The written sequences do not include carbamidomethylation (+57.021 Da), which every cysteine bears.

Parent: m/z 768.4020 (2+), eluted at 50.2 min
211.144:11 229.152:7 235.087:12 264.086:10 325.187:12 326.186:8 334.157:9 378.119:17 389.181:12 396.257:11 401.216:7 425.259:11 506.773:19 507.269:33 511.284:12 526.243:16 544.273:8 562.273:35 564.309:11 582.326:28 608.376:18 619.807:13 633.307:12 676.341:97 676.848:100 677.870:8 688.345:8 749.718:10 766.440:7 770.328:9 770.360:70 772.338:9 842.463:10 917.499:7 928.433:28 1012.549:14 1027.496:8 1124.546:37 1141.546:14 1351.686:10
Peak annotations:
y2+ +PL: 229.152
y3+ +C: 389.181
y4+ +H: 526.243
y6+ +PF: 770.360
y8+ +SA: 928.433
y9+ +V: 1027.496
y10+ +N: 1141.546
y12+ +PL: 1351.686
y12++: 676.341
b6+: 608.376
b8+ +SA: 766.440
y2-H2O+: 211.144
y10-H2O++: 562.273
internal PLN: 325.187
internal PLNVS: 511.284
internal PLNVSA: 582.326
y12++ isotope: 676.848
Peptide matches:
  AIPLNVSAPFHCPL (99%)
Calculated mass: 1534.7966 Da
Precursor error: -4.7 ppm
Explained intensity: 63%
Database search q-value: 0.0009
Protein's organism: Caulobacter vibrioides
Specificity: one end was not made by the enzyme
Order taken from the database: A1-I2, P3-L4, S7-A8, P9-F10, P13-L14

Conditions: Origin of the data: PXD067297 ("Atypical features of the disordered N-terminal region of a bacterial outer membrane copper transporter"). The sample was sourced from Caulobacter vibrioides NA1000. Sample conditions: strain: NA1000; medium: PYE. Peptides were generated by digestion with trypsin. Instrument of acquisition: timsTOF Pro.